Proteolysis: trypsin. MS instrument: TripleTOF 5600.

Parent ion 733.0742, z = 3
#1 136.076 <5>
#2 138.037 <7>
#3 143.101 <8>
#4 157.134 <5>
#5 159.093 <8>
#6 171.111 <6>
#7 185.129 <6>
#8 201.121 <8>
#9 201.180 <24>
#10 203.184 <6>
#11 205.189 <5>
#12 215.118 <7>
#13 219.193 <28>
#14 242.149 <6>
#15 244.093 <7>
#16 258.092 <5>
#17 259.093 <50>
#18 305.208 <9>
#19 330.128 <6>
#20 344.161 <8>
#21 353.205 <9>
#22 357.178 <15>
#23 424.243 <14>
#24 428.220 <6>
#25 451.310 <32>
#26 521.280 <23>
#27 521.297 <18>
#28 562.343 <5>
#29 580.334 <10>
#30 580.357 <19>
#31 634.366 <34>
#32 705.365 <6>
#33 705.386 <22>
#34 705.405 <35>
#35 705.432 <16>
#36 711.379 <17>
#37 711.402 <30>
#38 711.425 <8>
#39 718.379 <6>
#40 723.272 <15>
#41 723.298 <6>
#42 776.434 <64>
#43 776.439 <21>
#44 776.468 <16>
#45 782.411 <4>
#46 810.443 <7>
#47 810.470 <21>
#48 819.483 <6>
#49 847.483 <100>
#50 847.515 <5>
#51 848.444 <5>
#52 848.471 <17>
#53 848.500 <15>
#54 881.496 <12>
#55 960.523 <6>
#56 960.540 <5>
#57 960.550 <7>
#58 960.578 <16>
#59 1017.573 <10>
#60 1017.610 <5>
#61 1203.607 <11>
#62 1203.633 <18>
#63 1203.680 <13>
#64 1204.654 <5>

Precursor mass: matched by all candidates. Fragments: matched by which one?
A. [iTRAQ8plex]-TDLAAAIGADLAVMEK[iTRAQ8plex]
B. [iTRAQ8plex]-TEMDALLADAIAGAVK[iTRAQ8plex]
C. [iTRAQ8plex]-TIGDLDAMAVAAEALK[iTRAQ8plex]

A: [iTRAQ8plex]-TDLAAAIGADLAVMEK[iTRAQ8plex].

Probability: 0.99
Peak annotations: 242.149 int. AIG, 244.093 int. GAD, 305.208 whole tag, 451.310 y1, 521.280 b2, 562.343 y2-H2O, 580.357 y2, 634.366 b3, 705.405 b4, 711.402 y3, 776.439 b5, 810.470 y4, 819.483 a6, 847.483 b6, 881.496 y5, 960.578 b7, 1017.573 b8, 1203.633 b10